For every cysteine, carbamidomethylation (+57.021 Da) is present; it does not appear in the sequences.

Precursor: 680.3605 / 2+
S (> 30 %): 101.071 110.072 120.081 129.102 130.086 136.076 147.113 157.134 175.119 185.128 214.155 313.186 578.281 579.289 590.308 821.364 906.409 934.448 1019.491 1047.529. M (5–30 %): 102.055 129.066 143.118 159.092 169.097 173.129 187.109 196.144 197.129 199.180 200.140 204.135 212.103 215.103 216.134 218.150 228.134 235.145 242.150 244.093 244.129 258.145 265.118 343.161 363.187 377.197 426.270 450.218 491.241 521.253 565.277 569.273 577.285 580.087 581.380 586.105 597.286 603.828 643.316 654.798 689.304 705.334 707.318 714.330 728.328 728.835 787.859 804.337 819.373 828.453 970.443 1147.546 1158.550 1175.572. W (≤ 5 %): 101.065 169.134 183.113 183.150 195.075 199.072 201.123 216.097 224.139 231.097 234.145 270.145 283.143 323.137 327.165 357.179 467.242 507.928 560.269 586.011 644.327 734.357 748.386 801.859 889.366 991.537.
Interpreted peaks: 101.071 Q immonium, 313.186 b3, 157.134 a2, 129.102 y1-H2O, 934.448 y9, 185.128 b2, 821.364 y8, 147.113 y1, 130.086 y1-NH3, 1047.529 y10, 579.289 y11-H2O^2, 578.281 y6, 707.318 y7, 450.218 y4, 426.270 b4, 1158.550 y11-NH3, 363.187 y3, 804.337 y8-NH3, 102.055 E immonium, 521.253 y5, 689.304 y7-H2O, 258.145 y2-H2O, 216.097 internal-GAS, 357.179 internal-LNE, 560.269 y6-H2O
Peptide matches:
1. AIQILNEGASSEK [high, 99%]
Elemental formula: C57H98N16O22 | Precursor error: +1.7 ppm | Cleavages seen: 10 of 12 | Organism: Homo sapiens | Neutral mass: 1358.706 Da

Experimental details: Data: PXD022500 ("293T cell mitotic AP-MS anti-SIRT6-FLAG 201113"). The origin of the sample is Homo sapiens. Conditions of this sample: strain: HEK293T; material: cells; treatment: paclitaxel (mitotic arrest); time: mitosis; medium: DMEM with 10% fetal bovine serum; extract: anti-FLAG immunoprecipitation, in-gel digest. Proteins were digested with trypsin. Run on Q Exactive HF, fragmented with HCD.